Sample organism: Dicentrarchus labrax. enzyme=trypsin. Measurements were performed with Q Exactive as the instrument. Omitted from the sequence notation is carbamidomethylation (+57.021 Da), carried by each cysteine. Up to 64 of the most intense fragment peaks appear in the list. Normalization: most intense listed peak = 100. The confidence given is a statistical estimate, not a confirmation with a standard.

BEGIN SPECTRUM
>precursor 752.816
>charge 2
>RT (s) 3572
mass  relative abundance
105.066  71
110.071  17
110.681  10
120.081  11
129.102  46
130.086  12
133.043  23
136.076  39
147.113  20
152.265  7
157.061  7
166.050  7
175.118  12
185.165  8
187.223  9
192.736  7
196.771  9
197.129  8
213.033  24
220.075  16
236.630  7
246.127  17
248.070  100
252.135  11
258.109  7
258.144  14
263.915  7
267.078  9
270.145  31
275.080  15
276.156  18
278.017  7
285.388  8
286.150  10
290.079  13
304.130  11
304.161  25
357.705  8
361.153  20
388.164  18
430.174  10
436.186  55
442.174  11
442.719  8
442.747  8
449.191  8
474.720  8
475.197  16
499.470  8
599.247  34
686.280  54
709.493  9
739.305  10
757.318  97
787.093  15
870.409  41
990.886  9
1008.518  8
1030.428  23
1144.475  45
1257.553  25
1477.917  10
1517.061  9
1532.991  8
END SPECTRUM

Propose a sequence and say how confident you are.
SCLNCLASYCEK, very strong, 99%

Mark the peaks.
ion	m/z
b2	248.070
y6	757.318
y3	436.186
y5	686.280
y1-H2O	129.102
y9	1144.475
y7	870.409
imm(Y)	136.076
y4	599.247
y10	1257.553
y8	1030.428
imm(C(cam))	133.043
b3	361.153
y1	147.113
CLN internal	388.164
y2	276.156
a2	220.075
b4	475.197
NC internal	275.080
y2-H2O	258.144
CE internal	290.079
y1-NH3	130.086
y6-H2O	739.305

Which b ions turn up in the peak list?
b2, b3 and b4.

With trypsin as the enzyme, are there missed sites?
Zero missed sites.